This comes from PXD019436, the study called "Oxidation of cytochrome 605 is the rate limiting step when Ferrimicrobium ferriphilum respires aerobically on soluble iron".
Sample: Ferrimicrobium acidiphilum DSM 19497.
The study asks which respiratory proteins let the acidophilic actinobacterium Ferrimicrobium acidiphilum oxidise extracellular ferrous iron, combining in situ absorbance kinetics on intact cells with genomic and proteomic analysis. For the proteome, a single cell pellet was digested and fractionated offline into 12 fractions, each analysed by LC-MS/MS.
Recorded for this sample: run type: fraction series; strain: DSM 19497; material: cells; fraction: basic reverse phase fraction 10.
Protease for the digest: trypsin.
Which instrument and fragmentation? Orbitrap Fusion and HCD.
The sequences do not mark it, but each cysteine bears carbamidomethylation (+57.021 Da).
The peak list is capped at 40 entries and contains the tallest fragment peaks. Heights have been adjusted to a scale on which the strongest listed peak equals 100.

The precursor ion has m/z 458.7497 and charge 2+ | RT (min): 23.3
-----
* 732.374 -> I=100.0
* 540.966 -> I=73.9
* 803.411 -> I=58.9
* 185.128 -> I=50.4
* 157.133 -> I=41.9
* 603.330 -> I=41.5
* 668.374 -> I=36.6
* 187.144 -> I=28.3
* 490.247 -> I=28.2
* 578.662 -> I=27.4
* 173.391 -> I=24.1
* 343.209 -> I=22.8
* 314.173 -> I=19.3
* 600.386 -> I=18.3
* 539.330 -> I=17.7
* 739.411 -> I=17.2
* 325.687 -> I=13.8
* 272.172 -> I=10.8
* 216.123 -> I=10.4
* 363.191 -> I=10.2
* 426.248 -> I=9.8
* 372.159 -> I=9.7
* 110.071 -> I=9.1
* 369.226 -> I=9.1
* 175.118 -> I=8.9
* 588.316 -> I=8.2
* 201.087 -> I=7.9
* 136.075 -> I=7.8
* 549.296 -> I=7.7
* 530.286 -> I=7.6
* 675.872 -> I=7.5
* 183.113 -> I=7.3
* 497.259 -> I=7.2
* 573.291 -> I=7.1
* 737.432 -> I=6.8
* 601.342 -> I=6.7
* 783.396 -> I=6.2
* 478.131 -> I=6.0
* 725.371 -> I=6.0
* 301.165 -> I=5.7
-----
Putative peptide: LAELM[Oxidation]APR
P(correct): 0.99
Precursor error: +0.1 ppm; Share of listed intensity explained: 59%; Bonds covered: 7 of 7; Neutral mass: 915.485 Da; Order not shown by the fragments: none
Fragment annotation:
a2	157.13
y1	175.12
b2	185.13
AE internal	201.09
y2	272.17
b3	314.17
y3	343.21
y4-CH4SO	426.25
y4	490.25
y5-CH4SO	539.33
y5	603.33
y6-CH4SO	668.37
y6	732.37
y7-CH4SO	739.41
y7	803.41